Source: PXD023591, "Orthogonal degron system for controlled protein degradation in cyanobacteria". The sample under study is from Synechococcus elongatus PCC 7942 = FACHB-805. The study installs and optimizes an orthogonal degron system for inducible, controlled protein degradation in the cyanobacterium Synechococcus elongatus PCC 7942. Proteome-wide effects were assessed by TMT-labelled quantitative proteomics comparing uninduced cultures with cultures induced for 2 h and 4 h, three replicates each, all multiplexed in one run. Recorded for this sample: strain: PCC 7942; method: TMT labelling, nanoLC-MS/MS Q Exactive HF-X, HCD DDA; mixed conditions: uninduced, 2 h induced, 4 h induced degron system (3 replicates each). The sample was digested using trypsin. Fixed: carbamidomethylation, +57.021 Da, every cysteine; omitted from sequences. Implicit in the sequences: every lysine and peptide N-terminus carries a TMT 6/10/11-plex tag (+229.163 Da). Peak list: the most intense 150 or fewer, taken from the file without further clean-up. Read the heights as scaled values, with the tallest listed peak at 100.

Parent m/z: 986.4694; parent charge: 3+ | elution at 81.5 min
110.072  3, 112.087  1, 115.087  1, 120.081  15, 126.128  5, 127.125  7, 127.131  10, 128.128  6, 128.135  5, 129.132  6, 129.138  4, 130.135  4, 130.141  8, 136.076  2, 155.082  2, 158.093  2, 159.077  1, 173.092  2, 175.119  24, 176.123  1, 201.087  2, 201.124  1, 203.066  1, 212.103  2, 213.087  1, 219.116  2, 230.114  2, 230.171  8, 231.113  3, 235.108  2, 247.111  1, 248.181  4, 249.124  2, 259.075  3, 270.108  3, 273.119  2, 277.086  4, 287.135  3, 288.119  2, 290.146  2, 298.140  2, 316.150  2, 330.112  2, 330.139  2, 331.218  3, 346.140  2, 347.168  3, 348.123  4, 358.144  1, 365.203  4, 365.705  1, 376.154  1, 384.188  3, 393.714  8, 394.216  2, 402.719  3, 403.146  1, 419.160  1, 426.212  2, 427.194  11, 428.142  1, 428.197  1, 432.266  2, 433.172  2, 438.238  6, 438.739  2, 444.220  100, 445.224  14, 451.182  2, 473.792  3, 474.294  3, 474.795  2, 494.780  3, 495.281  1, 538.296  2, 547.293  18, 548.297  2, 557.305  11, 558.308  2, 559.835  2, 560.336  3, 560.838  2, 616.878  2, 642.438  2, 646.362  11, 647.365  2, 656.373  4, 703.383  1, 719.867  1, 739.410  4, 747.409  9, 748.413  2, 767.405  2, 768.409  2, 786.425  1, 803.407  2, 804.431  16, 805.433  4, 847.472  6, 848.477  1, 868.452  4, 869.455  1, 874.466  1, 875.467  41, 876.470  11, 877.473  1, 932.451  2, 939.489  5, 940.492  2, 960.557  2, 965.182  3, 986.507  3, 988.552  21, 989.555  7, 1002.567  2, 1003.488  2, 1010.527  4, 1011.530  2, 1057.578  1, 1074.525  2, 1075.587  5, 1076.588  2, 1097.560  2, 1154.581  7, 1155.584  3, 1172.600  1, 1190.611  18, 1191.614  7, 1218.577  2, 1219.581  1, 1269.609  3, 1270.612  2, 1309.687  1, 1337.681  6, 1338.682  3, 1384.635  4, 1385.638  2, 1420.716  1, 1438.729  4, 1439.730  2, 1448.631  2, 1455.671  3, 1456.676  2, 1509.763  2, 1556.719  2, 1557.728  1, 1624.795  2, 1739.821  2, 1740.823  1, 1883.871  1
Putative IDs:
1. TTDVTGAISDFTADDGSAAEM(+15.99)VIPGDR - confident
Modifications: oxidation on M21
Theoretical neutral mass: 2956.3811 Da
Precursor mass error: +1.8 ppm
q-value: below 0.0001
From protein: Elongation factor Tu (tuf, P33171)
Position in protein: 345-371
Organism: Synechococcus elongatus
Observed mass: 2956.386 Da
Order taken from the database: G16-S17
Peaks accounted for: 444.220: y4 | 875.467: b7 | 175.119: y1 | 988.552: b8 | 547.293: b3 | 1190.611: b10 | 804.431: b6 | 120.081: Imm-F | 445.224: y4 isotope | 876.470: b7 isotope | 646.362: b4 | 557.305: y5 | 427.194: y4-17 | 127.131: tag reporter | 747.409: b5 | 230.171: cleaved tag | 130.141: tag reporter | 1191.614: b10 isotope | 127.125: tag reporter | 1154.581: y12-64 | 989.555: b8 isotope | 847.472: a7 | 128.128: tag reporter | 1337.681: b11 | 129.132: tag reporter | 939.489: y9-64 | 1075.587: b9 | 128.135: tag reporter | 126.128: tag reporter | 129.138: tag reporter | 1010.527: y10-64 | 1384.635: y14-64 | 348.123: internal AEM(+15.99) | 1438.729: b12 | 130.135: tag reporter | 805.433: b6 isotope | 739.410: y7-64 | 868.452: y8-64 | 656.373: y6 | 277.086: internal EM(+15.99) | 1269.609: y13-64 | 287.135: internal GSAA | 270.108: internal PGD | 259.075: internal EM(+15.99)-18 | 1338.682: b11 isotope | 1455.671: y15-64 | 1155.584: y12-64 isotope | 347.168: y3 | 331.218: b1 | 231.113: internal FT-18 | 1385.638: y14-64 isotope | 548.297: b3 isotope | 158.093: y1-17 | 647.365: b4 isotope | 1003.488: y9 | 960.557: a8 | 558.308: y5 isotope | 330.139: y3-17 | 1076.588: b9 isotope | 219.116: internal M(+15.99)V-28 | 748.413: b5 isotope | 1097.560: y11-64 | 173.092: internal TA | 1456.676: y15-64 isotope | 1624.795: b14 | 1218.577: y12 | 330.112: internal AEM(+15.99)-18 | 1074.525: y10 | 1439.730: b12 isotope | 803.407: y7 | 432.266: b2 | 932.451: y8 | 1556.719: y16-64 | 249.124: internal FT | 212.103: internal TGA-18 | 940.492: y9-64 isotope | 273.119: y2-17 | 1270.612: y13-64 isotope | 288.119: internal TAD | 1739.821: b15 | 1011.530: y10-64 isotope | 230.114: internal TGA | 451.182: internal SDFT | 201.087: internal AE | 1448.631: y14 | 155.082: internal PG | 1509.763: b13 | 298.140: internal TDV-18 | 290.146: y2 | 316.150: internal TDV | 426.212: y4-18 | 428.197: y4-17 isotope | 1172.600: b10-18 | 877.473: b7 2nd isotope | 1057.578: b9-18 | 1420.716: b12-18 | 376.154: internal EM(+15.99)V | 112.087: Imm-R-17 | 203.066: internal SD | 1740.823: b15 isotope | 247.111: internal M(+15.99)V | 848.477: a7 isotope | 419.160: internal AAEM(+15.99) | 358.144: internal EM(+15.99)V-18 | 1309.687: a11 | 201.124: internal VT | 159.077: internal TG | 1557.728: y16-64 isotope | 403.146: internal TADD | 1219.581: y12 isotope | 786.425: b6-18 | 176.123: y1 isotope | 1883.871: b17 | 869.455: y8-64 isotope